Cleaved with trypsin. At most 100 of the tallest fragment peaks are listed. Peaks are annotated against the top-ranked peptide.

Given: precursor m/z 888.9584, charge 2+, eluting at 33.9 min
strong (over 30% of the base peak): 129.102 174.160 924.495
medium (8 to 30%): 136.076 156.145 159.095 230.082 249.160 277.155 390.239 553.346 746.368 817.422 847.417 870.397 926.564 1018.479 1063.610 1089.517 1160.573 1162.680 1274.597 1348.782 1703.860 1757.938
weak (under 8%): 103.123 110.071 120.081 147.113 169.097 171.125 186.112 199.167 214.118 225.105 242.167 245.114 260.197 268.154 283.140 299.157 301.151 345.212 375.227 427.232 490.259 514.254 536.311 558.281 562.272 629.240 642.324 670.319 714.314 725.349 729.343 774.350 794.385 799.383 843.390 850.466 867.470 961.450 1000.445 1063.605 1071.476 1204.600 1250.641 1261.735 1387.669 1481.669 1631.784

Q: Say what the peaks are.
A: 147.11 y1 +K, 746.37 y7, 847.42 y8 +T, 961.45 y9 +N, 1018.48 y10 +G, 1089.52 y11 +A, 1274.60 y13 +NA, 1387.67 y14 +L, 277.16 b2 +YL, 390.24 b3 +L, 129.10 y1-H2O, 729.34 y7-NH3, 249.16 a2, 136.08 imm Y

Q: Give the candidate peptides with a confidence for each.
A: YLLLNAAGNTPSSDNVK, firm

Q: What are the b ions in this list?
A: b2 and b3.

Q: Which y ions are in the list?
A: y1, y7, y8, y9, y10, y11, y13 and y14.